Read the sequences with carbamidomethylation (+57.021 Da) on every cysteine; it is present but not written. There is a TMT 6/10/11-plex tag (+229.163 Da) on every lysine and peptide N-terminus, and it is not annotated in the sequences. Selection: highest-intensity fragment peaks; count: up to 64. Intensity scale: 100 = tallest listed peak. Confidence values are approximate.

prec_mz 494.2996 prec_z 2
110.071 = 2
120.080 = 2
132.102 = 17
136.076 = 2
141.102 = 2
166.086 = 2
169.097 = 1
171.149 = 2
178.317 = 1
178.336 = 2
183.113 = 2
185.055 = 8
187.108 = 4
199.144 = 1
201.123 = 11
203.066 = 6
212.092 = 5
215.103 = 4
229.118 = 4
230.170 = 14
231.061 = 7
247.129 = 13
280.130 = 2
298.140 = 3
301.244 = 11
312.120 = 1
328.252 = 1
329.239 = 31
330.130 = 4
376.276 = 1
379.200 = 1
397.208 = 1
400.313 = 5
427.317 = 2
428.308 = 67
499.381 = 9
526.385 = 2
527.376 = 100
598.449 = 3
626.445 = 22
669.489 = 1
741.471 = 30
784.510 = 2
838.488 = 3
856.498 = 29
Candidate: VVVVDDL
ID confidence: almost certain, 99%
Also possible: nothing close
Mass error: -0.5 ppm
Intensity explained: 87%
From protein: Adenine phosphoribosyltransferase (APRT, P07741)
Location: 123-129
Protein's organism: Homo sapiens
Peak assignments:
110.071 = 2 <?>
120.080 = 2 <?>
132.102 = 17 <y1>
136.076 = 2 <?>
141.102 = 2 <?>
166.086 = 2 <?>
169.097 = 1 <?>
171.149 = 2 <int VV-CO>
178.317 = 1 <?>
178.336 = 2 <?>
183.113 = 2 <?>
185.055 = 8 <?>
187.108 = 4 <int VD-CO>
199.144 = 1 <int VV>
201.123 = 11 <?>
203.066 = 6 <int DD-CO>
212.092 = 5 <?>
215.103 = 4 <int VD>
229.118 = 4 <y2-H2O>
230.170 = 14 <tag ion>
231.061 = 7 <int DD>
247.129 = 13 <y2>
280.130 = 2 <?>
298.140 = 3 <?>
301.244 = 11 <a1>
312.120 = 1 <?>
328.252 = 1 <?>
329.239 = 31 <b1>
330.130 = 4 <int VDD>
376.276 = 1 <?>
379.200 = 1 <?>
397.208 = 1 <?>
400.313 = 5 <a2>
427.317 = 2 <?>
428.308 = 67 <b2>
499.381 = 9 <a3>
526.385 = 2 <?>
527.376 = 100 <b3>
598.449 = 3 <a4>
626.445 = 22 <b4>
669.489 = 1 <?>
741.471 = 30 <b5>
784.510 = 2 <?>
838.488 = 3 <b6-H2O>
856.498 = 29 <b6>

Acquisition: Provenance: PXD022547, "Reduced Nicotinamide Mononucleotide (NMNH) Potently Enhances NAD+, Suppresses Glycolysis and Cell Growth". In terms of species, the sample is from Homo sapiens. Conditions of this sample: material: cultured cells. Digested with trypsin. How were the spectra acquired? On Orbitrap Fusion Lumos, using HCD.